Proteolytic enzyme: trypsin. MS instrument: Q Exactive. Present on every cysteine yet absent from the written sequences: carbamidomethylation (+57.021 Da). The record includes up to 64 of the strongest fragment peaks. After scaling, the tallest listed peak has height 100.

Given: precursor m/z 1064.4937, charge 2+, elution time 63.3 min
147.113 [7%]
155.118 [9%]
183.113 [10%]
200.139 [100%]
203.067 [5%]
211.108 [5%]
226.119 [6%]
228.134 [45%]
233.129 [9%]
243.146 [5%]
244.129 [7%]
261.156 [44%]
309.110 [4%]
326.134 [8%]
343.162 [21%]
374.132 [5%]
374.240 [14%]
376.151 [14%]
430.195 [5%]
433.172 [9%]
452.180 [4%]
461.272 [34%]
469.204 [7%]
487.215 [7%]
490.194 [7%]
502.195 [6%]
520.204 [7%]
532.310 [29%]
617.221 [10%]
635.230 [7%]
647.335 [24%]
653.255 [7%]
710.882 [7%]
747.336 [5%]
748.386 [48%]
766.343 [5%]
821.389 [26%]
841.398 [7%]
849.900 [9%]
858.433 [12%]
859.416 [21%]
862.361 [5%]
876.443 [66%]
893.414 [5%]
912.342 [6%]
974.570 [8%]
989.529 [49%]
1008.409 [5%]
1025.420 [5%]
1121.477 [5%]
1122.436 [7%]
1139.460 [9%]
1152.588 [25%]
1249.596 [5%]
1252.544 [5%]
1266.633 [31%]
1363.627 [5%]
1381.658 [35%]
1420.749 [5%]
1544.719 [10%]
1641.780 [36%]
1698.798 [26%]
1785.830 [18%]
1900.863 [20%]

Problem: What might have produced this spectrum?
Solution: NIDSGPYDNYIQTDASINK
Chance of being right: 0.99

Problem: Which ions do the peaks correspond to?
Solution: y_1 (147.113) | y_2 (261.156) | y_3 (374.240) | y_4 (461.272) | y_5 (532.310) | y_6 (647.335) | y_7 (748.386) | y_8 (876.443) | y_9 (989.529) | y_10 (1152.588) | y_11 (1266.633) | y_12 (1381.658) | y_13 (1544.719) | y_14 (1641.780) | y_14^2 (821.389) | y_15 (1698.798) | y_15^2 (849.900) | y_16 (1785.830) | y_16^2 (893.414) | y_17 (1900.863) | b_2 (228.134) | b_3 (343.162) | b_4 (430.195) | b_5 (487.215) | b_7 (747.336) | b_8 (862.361) | b_10 (1139.460) | b_11 (1252.544) | y_2-H2O (243.146) | y_2-NH3 (244.129) | y_8-H2O (858.433) | y_8-NH3 (859.416) | y_11-NH3 (1249.596) | y_15-NH3^2 (841.398) | b_2-NH3 (211.108) | b_3-NH3 (326.134) | b_5-H2O (469.204) | b_10-NH3 (1122.436) | a_2 (200.139) | int. DS (203.067) | int. PYD (376.151) | int. GPYD (433.172) | int. PYDN (490.194) | int. PYDNY (653.255) | int. PYDNYI (766.343)

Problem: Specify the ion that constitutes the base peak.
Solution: Identity of m/z 200.139: a_2 - the first 2 residues (NI), charge 1+, minus CO.

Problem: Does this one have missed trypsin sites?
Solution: No missed sites.

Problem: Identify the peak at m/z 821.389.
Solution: The peak at m/z 821.389 belongs to y_14^2, i.e. the last 14 residues (PYDNYIQTDASINK), charge 2+.

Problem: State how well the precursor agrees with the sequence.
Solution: The m/z should be 1064.4951 in theory, so the error is -1.3 ppm.